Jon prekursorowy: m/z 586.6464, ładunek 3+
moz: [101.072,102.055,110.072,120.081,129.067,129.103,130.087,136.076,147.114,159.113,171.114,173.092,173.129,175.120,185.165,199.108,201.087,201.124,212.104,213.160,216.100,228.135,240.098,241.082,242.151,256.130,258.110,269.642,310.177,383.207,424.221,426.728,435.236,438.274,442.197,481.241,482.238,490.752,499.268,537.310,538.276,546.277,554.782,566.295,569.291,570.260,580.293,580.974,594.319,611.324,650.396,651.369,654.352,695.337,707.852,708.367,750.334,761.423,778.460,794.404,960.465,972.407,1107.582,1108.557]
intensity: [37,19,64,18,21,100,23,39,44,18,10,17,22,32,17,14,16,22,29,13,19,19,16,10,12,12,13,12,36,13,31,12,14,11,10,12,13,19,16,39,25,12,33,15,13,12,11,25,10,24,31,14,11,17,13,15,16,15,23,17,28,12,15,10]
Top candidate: SK(cam)QHLGGSQQLLNYK - 0.40 / SKQH(cam)LGGSQQLLNYK - 0.30
Measured neutral mass: 1756.917 Da
Annotation for the leading candidate: 101.072 = imm. Q, 110.072 = imm. H, 129.103 = y1-H2O+, 130.087 = y1-NH3+, 136.076 = imm. Y, 147.114 = y1+, 171.114 = int(LG), 216.100 = int(SQ), 228.135 = int(LN), 242.151 = int(QL), 256.130 = b2-NH3+, 269.642 = b4++, 310.177 = y2+, 383.207 = b7++, 424.221 = y3+, 482.238 = b9-NH3++, 490.752 = b9++, 537.310 = y4+, 538.276 = b4+, 554.782 = b10++, 580.974 = prec-NH3+++, 611.324 = b11++, 650.396 = y5+, 761.423 = y6-NH3+, 1107.582 = y10+, 1108.557 = b10+

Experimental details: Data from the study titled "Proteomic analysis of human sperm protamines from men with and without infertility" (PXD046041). Organism: Homo sapiens. Enzyme: trypsin. Instrument = Orbitrap Fusion Lumos.